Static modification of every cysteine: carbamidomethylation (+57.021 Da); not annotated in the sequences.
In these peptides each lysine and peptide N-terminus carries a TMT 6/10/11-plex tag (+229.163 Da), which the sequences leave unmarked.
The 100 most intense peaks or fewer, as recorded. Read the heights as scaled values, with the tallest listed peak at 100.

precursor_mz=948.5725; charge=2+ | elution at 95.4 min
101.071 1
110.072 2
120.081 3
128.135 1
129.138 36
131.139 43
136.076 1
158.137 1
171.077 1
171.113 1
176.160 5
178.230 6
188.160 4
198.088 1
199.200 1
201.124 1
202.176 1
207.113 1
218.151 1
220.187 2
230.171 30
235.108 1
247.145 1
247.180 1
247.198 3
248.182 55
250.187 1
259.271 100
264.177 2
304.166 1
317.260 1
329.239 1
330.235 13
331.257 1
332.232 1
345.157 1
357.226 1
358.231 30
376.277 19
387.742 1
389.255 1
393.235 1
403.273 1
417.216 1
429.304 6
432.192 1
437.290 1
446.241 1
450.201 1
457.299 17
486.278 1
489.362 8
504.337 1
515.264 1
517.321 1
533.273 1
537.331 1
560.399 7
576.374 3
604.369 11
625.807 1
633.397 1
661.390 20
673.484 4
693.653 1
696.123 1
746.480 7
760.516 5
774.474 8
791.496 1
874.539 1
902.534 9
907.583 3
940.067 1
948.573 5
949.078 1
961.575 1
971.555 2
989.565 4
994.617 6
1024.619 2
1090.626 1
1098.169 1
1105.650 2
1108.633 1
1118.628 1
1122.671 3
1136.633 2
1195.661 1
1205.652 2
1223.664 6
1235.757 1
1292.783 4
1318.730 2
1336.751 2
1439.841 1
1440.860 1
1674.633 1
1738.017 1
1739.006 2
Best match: QVFGIQSFSLAIK
Certainty: firm
Modifications: only the fixed ones | Calculated monoisotopic mass: 1895.1286 Da | Precursor error: +1.0 ppm | Intensity explained: 61% | Precursor neutral mass: 1895.130 Da | Order not fixed by the main ion series: none
Annotation:
101.07 Q immonium
120.08 F immonium
128.14 reporter ion
129.14 reporter ion
131.14 reporter ion
171.11 int GI
201.12 int SL
207.11 int SF-CO
230.17 cleaved tag
235.11 int SF
247.15 int VF
304.17 int VFG
330.24 a1
358.23 b1
376.28 y1
429.30 a2
446.24 int FGIQ
450.20 int QSFS
457.30 b2
489.36 y2
560.40 y3
576.37 a3
604.37 b3
633.40 a4
661.39 b4
673.48 y4
746.48 a5
760.52 y5
774.47 b5
874.54 a6
902.53 b6
907.58 y6
940.07 prec-NH3++
948.57 prec++
949.08 prec++ 13C
961.58 a7
971.56 b7-H2O
989.57 b7
994.62 y7
1105.65 y8-NH3
1108.63 a8
1118.63 b8-H2O
1122.67 y8
1136.63 b8
1205.65 b9-H2O
1223.66 b9
1235.76 y9
1292.78 y10
1318.73 b10-H2O
1336.75 b10
1439.84 y11

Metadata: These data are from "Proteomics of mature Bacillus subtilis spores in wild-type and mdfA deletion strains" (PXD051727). Sample from Bacillus subtilis PY79. Conditions of this sample: strain: PY79; material: mature spores; extract: high pH reversed-phase peptide fraction; fraction: 8. Proteins were subjected to digestion with trypsin. The data come from Orbitrap Fusion.